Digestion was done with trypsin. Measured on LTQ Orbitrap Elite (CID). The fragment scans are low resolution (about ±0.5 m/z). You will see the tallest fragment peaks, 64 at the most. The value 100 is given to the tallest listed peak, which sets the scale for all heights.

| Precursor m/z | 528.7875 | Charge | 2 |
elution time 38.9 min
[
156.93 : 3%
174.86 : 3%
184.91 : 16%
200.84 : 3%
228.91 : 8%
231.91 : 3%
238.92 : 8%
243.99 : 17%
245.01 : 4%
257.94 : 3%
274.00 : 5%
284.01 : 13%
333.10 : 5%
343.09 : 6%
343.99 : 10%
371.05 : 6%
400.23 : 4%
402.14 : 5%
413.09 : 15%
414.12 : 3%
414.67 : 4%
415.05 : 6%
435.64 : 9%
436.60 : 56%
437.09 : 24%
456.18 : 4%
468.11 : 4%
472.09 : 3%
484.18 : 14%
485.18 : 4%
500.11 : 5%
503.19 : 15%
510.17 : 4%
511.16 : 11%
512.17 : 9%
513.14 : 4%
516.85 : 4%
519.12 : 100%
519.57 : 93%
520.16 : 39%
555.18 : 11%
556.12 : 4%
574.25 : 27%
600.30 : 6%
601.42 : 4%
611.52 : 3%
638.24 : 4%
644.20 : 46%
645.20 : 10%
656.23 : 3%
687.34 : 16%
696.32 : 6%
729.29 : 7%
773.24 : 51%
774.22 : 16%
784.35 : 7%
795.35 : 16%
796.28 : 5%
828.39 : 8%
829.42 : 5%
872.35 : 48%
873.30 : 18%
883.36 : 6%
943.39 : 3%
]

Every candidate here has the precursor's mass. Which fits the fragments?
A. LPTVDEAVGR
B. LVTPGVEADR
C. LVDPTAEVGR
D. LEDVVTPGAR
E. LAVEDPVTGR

LAVEDPVTGR, choice E. The b and y ion matches total 5 for A, 5 for B, 5 for C, 6 for D and 12 for E.

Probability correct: 99%
Fragment ions: 174.86 y1, 184.91 b2, 231.91 y2, 284.01 b3, 333.10 y3, 413.09 b4, 415.05 y4-NH3, 436.60 y8++, 472.09 y9++, 500.11 a5, 510.17 b5-H2O, 511.16 y5-H2O, 519.57 precursor-H2O++, 644.20 y6, 645.20 y6 M+1, 773.24 y7, 774.22 y7 M+1, 872.35 y8, 873.30 y8 M+1, 943.39 y9